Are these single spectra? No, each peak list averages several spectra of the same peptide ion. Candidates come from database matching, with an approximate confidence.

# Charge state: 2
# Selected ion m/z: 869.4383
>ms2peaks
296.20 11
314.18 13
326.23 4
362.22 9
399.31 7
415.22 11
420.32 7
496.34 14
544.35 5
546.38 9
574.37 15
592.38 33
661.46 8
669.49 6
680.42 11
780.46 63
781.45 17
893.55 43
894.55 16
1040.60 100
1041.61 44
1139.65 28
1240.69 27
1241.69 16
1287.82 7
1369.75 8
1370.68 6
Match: AISPETVFITSN(+0.98)GSWK (0.99)
Modifications: deamidation on N12
Molecular formula: C79H120N18O26
Calculated mass: 1736.8621 Da
Bond coverage: 8 of 15
Stretches of unproven order: A1-P4, T10-S11, N12-G13, S14-K16
Matched peaks:
m/z 420.32: y3
m/z 574.37: y5-H2O
m/z 592.38: y5
m/z 661.46: y6-H2O
m/z 680.42: b7-H2O
m/z 780.46: y7
m/z 781.45: y7 isotope
m/z 893.55: y8
m/z 894.55: y8 isotope
m/z 1040.60: y9
m/z 1041.61: y9 isotope
m/z 1139.65: y10
m/z 1240.69: y11
m/z 1241.69: y11 isotope
m/z 1369.75: y12
m/z 1370.68: y12 isotope

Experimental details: Material from Zea mays was analysed. Fragmentation was carried out by HCD. The fragment scans are low resolution (about ±0.5 m/z).